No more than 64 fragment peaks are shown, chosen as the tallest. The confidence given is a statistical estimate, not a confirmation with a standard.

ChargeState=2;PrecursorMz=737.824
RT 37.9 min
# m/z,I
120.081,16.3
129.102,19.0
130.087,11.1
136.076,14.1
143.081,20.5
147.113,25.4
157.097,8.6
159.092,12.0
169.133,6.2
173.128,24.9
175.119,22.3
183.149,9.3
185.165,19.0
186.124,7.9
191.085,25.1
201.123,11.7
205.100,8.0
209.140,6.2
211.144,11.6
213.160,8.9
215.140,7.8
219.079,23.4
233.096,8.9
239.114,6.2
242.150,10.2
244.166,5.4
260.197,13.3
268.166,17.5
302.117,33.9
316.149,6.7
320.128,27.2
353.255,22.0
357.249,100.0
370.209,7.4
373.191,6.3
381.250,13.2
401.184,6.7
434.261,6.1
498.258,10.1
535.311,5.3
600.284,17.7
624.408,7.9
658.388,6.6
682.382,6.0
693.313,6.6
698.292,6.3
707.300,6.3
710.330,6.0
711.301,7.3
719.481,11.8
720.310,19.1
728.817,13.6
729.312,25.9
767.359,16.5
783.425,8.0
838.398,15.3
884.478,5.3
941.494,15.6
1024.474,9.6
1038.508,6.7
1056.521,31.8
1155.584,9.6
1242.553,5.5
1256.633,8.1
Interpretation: TMSMWAGPDHWR - 99%
Molecular formula: C65H91N19O17S2
Explained intensity: 25%
Source protein: Condensin complex subunit 2 (NCAPH, Q15003)
Residues: 435-446
Measured neutral mass: 1473.633 Da
Order not shown by the fragments: T1-M2, P8-D9, H10-W11
Assignments: 159.092 W immonium | 175.119 y1 | 205.100 a2 | 233.096 b2 | 302.117 b3-18 | 320.128 b3 | 498.258 y3 | 693.313 y5-17 | 710.330 y5 | 728.817 prec-18^2 | 729.312 prec-17^2 | 767.359 y6 | 838.398 y7 | 1024.474 y8 | 1242.553 y10

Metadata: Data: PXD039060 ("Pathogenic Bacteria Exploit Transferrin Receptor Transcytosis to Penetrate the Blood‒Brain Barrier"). The sample comes from Homo sapiens. Recorded for this sample: strain: HBMEC (human brain microvascular endothelial cells). Proteolysis: trypsin. Mass spectrometer: Q Exactive HF. Fragmentation method: HCD.